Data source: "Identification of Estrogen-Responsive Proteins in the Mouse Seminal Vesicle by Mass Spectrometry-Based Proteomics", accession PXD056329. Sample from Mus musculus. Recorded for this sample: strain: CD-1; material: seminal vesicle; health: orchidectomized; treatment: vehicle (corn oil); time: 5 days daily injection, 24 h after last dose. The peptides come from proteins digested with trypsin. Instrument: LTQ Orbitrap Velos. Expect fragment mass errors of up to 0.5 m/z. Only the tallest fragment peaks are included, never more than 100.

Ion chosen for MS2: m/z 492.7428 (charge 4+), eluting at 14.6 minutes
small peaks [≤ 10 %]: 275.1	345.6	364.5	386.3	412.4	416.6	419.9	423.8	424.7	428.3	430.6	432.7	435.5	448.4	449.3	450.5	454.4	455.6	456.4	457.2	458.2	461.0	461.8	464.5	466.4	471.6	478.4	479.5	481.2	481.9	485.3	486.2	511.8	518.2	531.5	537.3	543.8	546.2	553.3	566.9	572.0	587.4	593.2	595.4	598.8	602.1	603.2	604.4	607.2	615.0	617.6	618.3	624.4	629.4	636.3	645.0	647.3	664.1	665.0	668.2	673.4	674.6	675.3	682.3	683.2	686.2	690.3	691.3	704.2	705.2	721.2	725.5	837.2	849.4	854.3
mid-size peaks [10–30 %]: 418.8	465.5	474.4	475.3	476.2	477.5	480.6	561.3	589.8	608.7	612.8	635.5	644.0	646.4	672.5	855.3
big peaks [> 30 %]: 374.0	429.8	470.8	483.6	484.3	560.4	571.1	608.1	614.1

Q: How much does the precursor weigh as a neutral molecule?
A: 1966.942 Da = 4 × (m/z − 1.00728).

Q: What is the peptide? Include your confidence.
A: KETC(cam)TTKPGETC(cam)MIRR
Assignment confidence: 0.99

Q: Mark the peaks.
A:
* 374.0 = y9(3+)
* 418.8 = y6(2+)
* 465.5 = b12(3+) or b8-NH3(2+)
* 483.6 = y7(2+)
* 484.3 = y12(3+)
* 511.8 = y8(2+)
* 560.4 = y9(2+)
* 571.1 = y14(3+)
* 614.1 = y15(3+)
* 617.6 = b11(2+)
* 849.4 = b7

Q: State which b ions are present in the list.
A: b7 and b11.

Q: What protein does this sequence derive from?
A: Prostate and testis expressed 6 (Pate6, Q9CQB8), residues 37 to 52; the same sequence is also encoded elsewhere (other genes: 2).

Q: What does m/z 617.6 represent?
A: At m/z 617.6 the ion is b11(2+), which denotes the first 11 residues (KETCTTKPGET), charge 2+.